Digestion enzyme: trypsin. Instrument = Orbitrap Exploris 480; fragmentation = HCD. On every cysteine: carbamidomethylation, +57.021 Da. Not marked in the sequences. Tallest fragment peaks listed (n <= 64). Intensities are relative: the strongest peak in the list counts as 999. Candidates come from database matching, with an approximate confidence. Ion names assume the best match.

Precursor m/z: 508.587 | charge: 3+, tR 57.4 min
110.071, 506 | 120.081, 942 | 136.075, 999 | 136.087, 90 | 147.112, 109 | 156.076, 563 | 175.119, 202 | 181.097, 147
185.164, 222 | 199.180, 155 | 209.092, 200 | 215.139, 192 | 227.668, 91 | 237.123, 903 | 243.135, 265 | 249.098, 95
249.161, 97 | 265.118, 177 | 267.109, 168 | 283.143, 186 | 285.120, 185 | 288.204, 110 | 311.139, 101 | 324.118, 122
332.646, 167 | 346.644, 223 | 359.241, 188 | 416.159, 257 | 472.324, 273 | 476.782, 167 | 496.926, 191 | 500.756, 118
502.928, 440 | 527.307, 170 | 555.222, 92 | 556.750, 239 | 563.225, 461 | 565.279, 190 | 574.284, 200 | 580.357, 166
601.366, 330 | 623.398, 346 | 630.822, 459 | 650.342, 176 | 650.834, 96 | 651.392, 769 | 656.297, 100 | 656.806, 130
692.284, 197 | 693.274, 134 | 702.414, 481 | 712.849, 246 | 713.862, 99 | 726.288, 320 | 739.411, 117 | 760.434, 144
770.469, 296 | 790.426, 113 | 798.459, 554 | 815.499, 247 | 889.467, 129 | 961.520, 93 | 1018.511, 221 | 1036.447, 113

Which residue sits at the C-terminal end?
Arginine (R).

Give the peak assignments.
175.12 [y1], 288.20 [y2], 359.24 [y3], 472.32 [y4], 601.37 [y5], 702.41 [y6], 815.50 [y7], 476.78 [y8²⁺], 527.31 [y9²⁺], 209.09 [b2], 324.12 [b3], 181.10 [a2], 110.07 [H immonium]

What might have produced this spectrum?
1. (-17.03)-QPDM(+15.99)THLTELALR (almost certain)

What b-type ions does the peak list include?
b2 and b3.

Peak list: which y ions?
y1, y2, y3, y4, y5, y6, y7, y8 and y9.